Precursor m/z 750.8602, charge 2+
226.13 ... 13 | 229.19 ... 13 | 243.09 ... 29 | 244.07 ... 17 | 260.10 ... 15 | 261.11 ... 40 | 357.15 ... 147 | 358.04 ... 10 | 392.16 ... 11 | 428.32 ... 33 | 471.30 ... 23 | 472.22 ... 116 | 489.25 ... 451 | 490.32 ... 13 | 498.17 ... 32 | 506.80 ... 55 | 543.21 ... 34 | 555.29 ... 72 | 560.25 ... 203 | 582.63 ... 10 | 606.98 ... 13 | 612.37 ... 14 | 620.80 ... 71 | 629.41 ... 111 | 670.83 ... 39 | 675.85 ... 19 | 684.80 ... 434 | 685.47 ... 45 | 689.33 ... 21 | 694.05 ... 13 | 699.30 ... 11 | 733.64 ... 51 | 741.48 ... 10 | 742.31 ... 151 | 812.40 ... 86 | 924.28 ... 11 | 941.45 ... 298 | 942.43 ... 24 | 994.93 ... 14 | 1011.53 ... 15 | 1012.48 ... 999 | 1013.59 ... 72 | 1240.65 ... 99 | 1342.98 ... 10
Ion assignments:
y2+ +QN 261.11
y3+ +M 392.16
y4+ +P 489.25
y5+ +A 560.25
y6+ +E 689.33
b2+ +(+229.16)-MH 498.17
b4+ +NS 699.30
b5+ +L 812.40
b6+ +E 941.45
b7+ +A 1012.48
b7++ 506.80
b8++ +P 555.29
b9+ +M 1240.65
b9++ 620.80
b10++ +Q 684.80
y2-H2O+ 243.09
y4-NH3+ 472.22
y5-NH3+ 543.21
y4+ isotope 490.32
b6+ isotope 942.43
b7+ isotope 1013.59
Best match: (+229.16)-MHNSLEAPMQN
Reliability: 0.99
Chemical formula: C59[13C]4H102N17[15N]O20S2; Calculated mass: 1499.7064 Da; Precursor mass error: -0.4 ppm; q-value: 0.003; Measured neutral mass: 1499.706 Da; Residues whose order the peaks leave open: M1-H2, N3-S4

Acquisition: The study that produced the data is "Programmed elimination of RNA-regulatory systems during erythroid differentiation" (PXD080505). Species in the dataset: Homo sapiens and Mus musculus. Conditions of this sample: material: sorted blood reticulocytes; method: TMT multiplexed, SPS-MS3 with FAIMS; fraction: BPRP fraction 12. Protease for the digest: trypsin. Peptides were fragmented with CID. Fragment m/z values are accurate only to about 0.5.